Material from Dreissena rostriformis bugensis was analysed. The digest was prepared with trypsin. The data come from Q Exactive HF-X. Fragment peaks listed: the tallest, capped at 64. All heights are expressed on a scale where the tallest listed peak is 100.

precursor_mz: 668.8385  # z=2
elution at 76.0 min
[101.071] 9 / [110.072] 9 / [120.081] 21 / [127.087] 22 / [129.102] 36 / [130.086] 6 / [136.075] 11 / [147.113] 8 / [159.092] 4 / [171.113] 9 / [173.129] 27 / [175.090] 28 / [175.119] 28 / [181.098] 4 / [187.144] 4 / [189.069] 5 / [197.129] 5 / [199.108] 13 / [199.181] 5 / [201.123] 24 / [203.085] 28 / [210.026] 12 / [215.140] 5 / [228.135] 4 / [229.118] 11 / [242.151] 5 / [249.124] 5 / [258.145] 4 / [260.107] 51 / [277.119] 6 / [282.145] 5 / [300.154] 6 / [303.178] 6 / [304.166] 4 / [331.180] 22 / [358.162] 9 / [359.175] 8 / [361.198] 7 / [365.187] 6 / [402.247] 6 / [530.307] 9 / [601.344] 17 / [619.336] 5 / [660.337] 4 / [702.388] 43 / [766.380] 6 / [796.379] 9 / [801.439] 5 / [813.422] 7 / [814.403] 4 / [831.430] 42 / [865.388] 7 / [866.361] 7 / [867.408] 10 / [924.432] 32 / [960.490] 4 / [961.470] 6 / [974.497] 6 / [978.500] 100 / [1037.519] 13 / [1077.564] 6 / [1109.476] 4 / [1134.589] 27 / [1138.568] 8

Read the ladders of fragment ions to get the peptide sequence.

Precursor m/z 668.8385, charge 2+, neutral mass 1335.662 Da.

y-ion series, C-terminus onward, starting at 19.018 (water plus a proton):
y1 175.119: +156.101 = R
y2 303.178: +128.059 = Q
y3 402.247: +99.069 = V
y4 530.307: +128.060 = Q
y5 601.344: +71.037 = A
y6 702.388: +101.044 = T
y7 831.430: +129.042 = E
y8 978.500: +147.070 = F
y9 1077.564: +99.064 = V
y10 1134.589: +57.025 = G
Delta mass, final y ion to intact peptide (MH+): 202.08 = a gap that fits A + M, or T + T (order open)

Starting from a proton (1.007), the b series reads from the N-terminus:
b2 203.085: +202.078 = a gap that fits A + M, or D + S, or T + T (order open)
b3 260.107: +57.022 = G
b4 359.175: +99.068 = V

Result: [202.078]GVFETAQVQR, incomplete where a mass is shown.

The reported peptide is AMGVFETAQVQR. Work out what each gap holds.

202.078 Da is AM, whose residues add up to 202.078.
Calculated mass 1335.661 Da; observed 1335.662 Da.

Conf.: high
Identified fragments:
175.119	y1
303.178	y2
402.247	y3
530.307	y4
601.344	y5
702.388	y6
831.430	y7
978.500	y8
1077.564	y9
1134.589	y10
203.085	b2
260.107	b3
359.175	b4
813.422	y7-H2O
814.403	y7-NH3
960.490	y8-H2O
961.470	y8-NH3
175.090	a2
331.180	a4
189.069	int(MG)
228.135	int(QV)
249.124	int(FE-CO)
277.119	int(FE)
304.166	int(GVF)
101.071	imm Q
120.081	imm F